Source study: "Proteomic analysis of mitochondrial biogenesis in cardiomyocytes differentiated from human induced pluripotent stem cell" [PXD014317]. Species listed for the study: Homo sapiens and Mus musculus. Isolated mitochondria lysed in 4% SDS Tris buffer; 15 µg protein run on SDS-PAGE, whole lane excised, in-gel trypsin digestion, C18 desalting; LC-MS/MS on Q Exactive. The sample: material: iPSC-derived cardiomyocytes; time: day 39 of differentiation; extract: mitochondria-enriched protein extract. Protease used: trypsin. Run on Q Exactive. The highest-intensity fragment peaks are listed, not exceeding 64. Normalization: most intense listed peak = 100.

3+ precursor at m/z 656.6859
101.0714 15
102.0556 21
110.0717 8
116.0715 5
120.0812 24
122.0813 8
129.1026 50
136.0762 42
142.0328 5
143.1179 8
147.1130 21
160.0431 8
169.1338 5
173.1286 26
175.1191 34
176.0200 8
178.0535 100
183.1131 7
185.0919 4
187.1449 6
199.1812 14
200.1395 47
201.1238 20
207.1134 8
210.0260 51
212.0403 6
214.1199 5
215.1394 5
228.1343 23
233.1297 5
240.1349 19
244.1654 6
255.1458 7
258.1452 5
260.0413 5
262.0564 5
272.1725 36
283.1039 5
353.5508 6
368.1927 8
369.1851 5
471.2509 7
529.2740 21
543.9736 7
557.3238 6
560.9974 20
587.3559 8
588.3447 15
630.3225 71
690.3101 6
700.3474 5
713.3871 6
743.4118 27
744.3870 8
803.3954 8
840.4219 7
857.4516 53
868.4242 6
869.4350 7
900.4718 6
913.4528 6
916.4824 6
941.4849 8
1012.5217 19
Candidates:
- NIEKVEVEAVNITQEPR (confidence 0.99)
Elemental formula: C84H142N24O30
Theoretical neutral mass: 1967.0324 Da
Mass error: +1.8 ppm
Matched intensity: 39%
Bond coverage: 10 of 16
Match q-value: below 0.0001
Organism: Homo sapiens
Neutral mass: 1967.036 Da
Peak labels:
y1	175.1191
y2	272.1725
y4	529.2740
y5	630.3225
y6	743.4118
y7	857.4516
b2	228.1343
b6	713.3871
b8	941.4849
b8(2+)	471.2509
b9	1012.5217
y2-17	255.1458
y7-17	840.4219
a2	200.1395
Imm-Q	101.0714
Imm-E	102.0556